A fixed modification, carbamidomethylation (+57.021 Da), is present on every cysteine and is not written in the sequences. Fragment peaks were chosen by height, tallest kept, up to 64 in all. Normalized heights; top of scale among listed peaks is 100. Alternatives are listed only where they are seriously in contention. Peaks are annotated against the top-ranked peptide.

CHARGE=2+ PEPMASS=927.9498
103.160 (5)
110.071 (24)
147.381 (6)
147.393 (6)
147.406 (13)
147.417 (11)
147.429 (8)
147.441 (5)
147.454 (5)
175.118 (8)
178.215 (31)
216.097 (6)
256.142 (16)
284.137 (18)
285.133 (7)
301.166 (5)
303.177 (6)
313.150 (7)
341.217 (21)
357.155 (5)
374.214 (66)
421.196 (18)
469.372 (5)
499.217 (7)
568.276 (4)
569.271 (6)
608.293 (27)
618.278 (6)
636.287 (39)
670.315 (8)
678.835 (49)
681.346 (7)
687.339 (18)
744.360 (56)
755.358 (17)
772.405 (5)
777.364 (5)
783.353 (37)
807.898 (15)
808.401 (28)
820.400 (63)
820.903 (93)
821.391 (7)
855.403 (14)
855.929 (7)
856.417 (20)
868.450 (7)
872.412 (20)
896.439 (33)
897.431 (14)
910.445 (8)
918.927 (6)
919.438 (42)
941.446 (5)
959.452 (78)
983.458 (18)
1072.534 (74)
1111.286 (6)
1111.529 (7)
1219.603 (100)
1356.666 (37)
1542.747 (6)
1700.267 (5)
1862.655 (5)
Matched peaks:
175.118 → y(1)
303.177 → y(2)
374.214 → y(3)
687.339 → y(6)
744.360 → y(7)
872.412 → y(8)
959.452 → y(9)
1072.534 → y(10)
1219.603 → y(11)
1356.666 → y(12)
678.835 → y(12)^2+
1542.747 → y(13)
820.400 → y(14)^2+
216.097 → b(3)
313.150 → b(4)
636.287 → b(6)
783.353 → b(7)
896.439 → b(8)
1111.529 → b(10)
670.315 → y(6)-NH3
941.446 → y(9)-H2O
618.278 → b(6)-H2O
608.293 → a(6)
755.358 → a(7)
868.450 → a(8)
919.438 → p-NH3^2+
256.142 → int. PW-CO
284.137 → int. PW
285.133 → int. HF
421.196 → int. PWH
681.346 → int. PWHFL
110.071 → imm(H)
820.903 → y(14)^2+ isotope
897.431 → b(8) isotope
Proposed peptide: SGAPWHFLSQGPTDAQR - 99%
Precursor error: +2.2 ppm; Backbone bonds with an ion: 12 of 16; Neutral mass: 1853.885 Da; Stretches of unproven order: S1-A3, P12-D14

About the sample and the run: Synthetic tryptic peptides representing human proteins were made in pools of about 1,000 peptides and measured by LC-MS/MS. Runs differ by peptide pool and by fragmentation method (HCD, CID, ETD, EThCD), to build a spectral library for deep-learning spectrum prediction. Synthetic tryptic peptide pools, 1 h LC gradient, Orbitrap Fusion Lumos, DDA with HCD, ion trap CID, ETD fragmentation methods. Sample details: run type: standard; material: synthetic tryptic peptide pool. Fragmented by HCD. Origin: chemical peptide synthesis.